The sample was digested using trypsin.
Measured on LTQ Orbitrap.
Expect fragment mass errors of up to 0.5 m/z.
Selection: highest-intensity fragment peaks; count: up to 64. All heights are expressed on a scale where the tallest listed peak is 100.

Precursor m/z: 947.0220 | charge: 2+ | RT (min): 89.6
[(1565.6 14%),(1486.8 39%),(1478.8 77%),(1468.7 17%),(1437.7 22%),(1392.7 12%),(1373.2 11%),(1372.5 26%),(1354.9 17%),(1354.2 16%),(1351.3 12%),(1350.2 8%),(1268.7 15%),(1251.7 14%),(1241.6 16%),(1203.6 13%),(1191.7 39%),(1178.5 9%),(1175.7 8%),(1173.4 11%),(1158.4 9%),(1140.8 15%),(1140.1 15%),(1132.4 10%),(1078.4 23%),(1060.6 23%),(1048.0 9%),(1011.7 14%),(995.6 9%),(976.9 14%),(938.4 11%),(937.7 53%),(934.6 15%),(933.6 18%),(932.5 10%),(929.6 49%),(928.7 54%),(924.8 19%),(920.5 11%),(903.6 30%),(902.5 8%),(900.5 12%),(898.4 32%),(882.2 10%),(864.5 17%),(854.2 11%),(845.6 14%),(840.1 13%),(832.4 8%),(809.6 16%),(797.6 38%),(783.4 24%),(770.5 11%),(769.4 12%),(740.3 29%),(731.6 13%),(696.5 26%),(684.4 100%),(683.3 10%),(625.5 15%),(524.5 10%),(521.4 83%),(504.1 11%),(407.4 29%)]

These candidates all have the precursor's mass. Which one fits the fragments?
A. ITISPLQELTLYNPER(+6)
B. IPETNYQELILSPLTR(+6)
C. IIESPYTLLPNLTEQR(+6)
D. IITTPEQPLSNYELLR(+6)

Option A. The b and y ion matches total 18 for A, 3 for B, 5 for C and 6 for D.

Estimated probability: 99%
Identified fragments: y3 (407.4), y4 (521.4), b6 (625.5), y5 (684.4), y12++ (740.3), y13++ (783.4), y6 (797.6), y14++ (840.1), b8-H2O (864.5), y7 (898.4), parent-H2O++ (937.7), b9 (995.6), y8 (1011.7), y9 (1140.8), b11-H2O (1191.7), y10-NH3 (1251.7), y10 (1268.7), b12-H2O (1354.9), y12 (1478.8), b13 (1486.8)